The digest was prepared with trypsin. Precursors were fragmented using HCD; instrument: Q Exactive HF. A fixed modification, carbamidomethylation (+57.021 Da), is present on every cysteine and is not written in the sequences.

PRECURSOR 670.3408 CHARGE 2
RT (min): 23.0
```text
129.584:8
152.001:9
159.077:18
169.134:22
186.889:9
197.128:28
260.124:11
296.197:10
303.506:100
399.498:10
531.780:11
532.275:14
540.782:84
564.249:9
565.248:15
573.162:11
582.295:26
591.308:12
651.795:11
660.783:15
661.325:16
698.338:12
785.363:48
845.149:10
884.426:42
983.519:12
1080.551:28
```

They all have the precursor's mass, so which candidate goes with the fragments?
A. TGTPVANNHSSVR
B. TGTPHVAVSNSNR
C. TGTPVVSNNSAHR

It is C, TGTPVVSNNSAHR. Matching the b and y ions to the spectrum gives 7 for A, 6 for B and 9 for C.

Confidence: 99%
Annotation:
* 540.78 = y10++
* 785.36 = y7
* 884.43 = y8
* 1080.55 = y10
* 197.13 = internal-PV
* 582.30 = y11-H2O++
* 169.13 = internal-PV-CO
* 159.08 = b2
* 661.33 = parent-H2O++
* 532.28 = y10-NH3++
* 591.31 = y11++
* 983.52 = y9
* 698.34 = y6
* 260.12 = b3
* 531.78 = y10-H2O++
* 296.20 = internal-PVV